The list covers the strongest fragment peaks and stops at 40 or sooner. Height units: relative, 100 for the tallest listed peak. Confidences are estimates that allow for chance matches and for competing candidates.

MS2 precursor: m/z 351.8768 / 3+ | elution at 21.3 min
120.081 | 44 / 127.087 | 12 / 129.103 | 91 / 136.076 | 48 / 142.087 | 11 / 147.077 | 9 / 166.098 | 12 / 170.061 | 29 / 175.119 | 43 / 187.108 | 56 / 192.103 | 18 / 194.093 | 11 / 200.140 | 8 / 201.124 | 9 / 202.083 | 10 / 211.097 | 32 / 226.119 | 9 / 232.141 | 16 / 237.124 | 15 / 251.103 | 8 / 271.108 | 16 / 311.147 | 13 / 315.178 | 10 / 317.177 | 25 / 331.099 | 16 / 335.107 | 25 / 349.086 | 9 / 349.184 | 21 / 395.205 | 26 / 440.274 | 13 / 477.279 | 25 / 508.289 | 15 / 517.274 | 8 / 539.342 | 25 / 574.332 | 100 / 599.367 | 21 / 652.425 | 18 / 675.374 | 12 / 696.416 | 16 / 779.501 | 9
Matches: {"SSNLIVHKR": "highly likely"}
Modified residues: none
Molecular formula: C45H80N16O13
Monoisotopic mass: 1052.6091 Da
Intensity explained: 14%
Cleavages seen: 4 of 8
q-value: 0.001
Taxon: Homo sapiens
Peak identities: {"147.077": "a2", "175.119": "y1", "271.108": "b3-H2O", "440.274": "y3", "539.342": "y4", "652.425": "y5"}

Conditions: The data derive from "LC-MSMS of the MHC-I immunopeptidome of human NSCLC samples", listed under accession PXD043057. Sample source (organism): Homo sapiens. The sample: material: lung tumor tissue; clinical group: non-small cell lung carcinoma; extract: MHC class I immunoprecipitation (W6/32), eluted peptides. Proteolytic digestion was not part of the sample preparation. Run on orbitrap.